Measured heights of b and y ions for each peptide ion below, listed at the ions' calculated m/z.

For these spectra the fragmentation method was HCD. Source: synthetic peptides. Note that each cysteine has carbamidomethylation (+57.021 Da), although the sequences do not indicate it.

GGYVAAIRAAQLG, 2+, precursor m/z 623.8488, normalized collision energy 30
> 189.123 19.0% "y2"
> 278.114 69.0% "b3"
> 317.182 5.0% "y3"
> 377.182 17.0% "b4"
> 430.243 2.0% "b9(2+)"
> 448.219 11.0% "b5"
> 465.761 2.0% "b10(2+)"
> 519.256 9.0% "b6"
> 529.791 2.0% "b11(2+)"
> 566.827 3.0% "y11(2+)"
> 586.333 2.0% "b12(2+)"
> 615.357 22.0% "y6"
> 632.340 2.0% "b7"
> 728.441 29.0% "y7"
> 788.441 10.0% "b8"
> 799.478 53.0% "y8"
> 859.478 5.0% "b9"
> 870.516 100.0% "y9"
> 930.516 19.0% "b10"
> 969.584 16.0% "y10"
> 1058.574 34.0% "b11"

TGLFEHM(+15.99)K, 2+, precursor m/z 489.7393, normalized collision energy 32
> 147.113 8.0% "y1"
> 159.076 53.0% "b2"
> 272.160 34.0% "b3"
> 294.148 38.0% "y2"
> 354.163 22.0% "y5(2+)"
> 410.705 28.0% "y6(2+)"
> 419.229 2.0% "b4"
> 431.207 47.0% "y3"
> 439.215 31.0% "y7(2+)"
> 560.250 42.0% "y4"
> 685.330 7.0% "b6"
> 707.318 100.0% "y5"
> 820.402 21.0% "y6"
> 877.424 17.0% "y7"

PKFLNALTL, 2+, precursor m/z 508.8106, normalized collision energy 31
> 132.102 37.0% "y1"
> 226.155 23.0% "b2"
> 233.150 100.0% "y2"
> 336.197 6.0% "b6(2+)"
> 346.234 2.0% "y3"
> 373.223 11.0% "b3"
> 392.739 2.0% "b7(2+)"
> 443.263 6.0% "b8(2+)"
> 486.307 13.0% "b4"
> 600.350 8.0% "b5"
> 644.398 1.0% "y6"
> 671.388 43.0% "b6"
> 784.472 45.0% "b7"
> 885.519 16.0% "b8"
> 919.561 2.0% "y8"

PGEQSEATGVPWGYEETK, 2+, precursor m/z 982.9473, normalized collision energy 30
> 147.113 3.0% "y1"
> 155.081 3.0% "b2"
> 248.160 9.0% "y2"
> 284.124 14.0% "b3"
> 412.183 21.0% "b4"
> 499.215 4.0% "b5"
> 506.246 10.0% "y4"
> 628.257 9.0% "b6"
> 669.309 3.0% "y5"
> 699.294 5.0% "b7"
> 726.330 15.0% "y6"
> 857.364 10.0% "b9"
> 912.410 4.0% "y7"
> 956.432 25.0% "b10"
> 1009.463 100.0% "y8"
> 1108.531 3.0% "y9"
> 1165.552 17.0% "y10"
> 1266.600 11.0% "y11"
> 1337.637 13.0% "y12"

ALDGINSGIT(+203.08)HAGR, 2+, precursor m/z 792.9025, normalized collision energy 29
> 185.128 32.0% "b2"
> 232.140 27.0% "y2"
> 300.155 13.0% "b3"
> 303.178 31.0% "y3"
> 357.177 87.0% "b4"
> 440.236 33.0% "y4"
> 470.261 26.0% "b5"
> 584.304 7.0% "b6"
> 643.328 14.0% "y11(2+)"
> 671.336 5.0% "b7"
> 744.363 20.0% "y5"
> 857.448 5.0% "y6"
> 914.469 36.0% "y7"
> 1001.501 39.0% "y8"
> 1115.544 100.0% "y9"
> 1285.650 6.0% "y11"
> 1400.676 5.0% "y12"

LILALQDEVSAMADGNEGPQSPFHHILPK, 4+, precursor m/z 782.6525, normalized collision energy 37
> 147.113 29.0% "y1"
> 227.175 54.0% "b2"
> 244.166 100.0% "y2"
> 340.259 21.0% "b3"
> 357.250 28.0% "y3"
> 411.297 29.0% "b4"
> 470.334 6.0% "y4"
> 524.381 7.0% "b5"
> 607.393 13.0% "y5"
> 650.862 10.0% "y11(2+)"
> 652.439 5.0% "b6"
> 679.372 13.0% "y12(2+)"
> 767.466 9.0% "b7"
> 829.426 11.0% "y15(2+)"
> 886.939 7.0% "y16(2+)"
> 896.509 15.0% "b8"
> 922.458 10.0% "y17(2+)"
> 987.978 7.0% "y18(2+)"
> 988.573 24.0% "y8"
> 1067.013 5.0% "y20(2+)"
> 1075.605 17.0% "y9"
> 1300.716 9.0% "y11"
> 1357.738 13.0% "y12"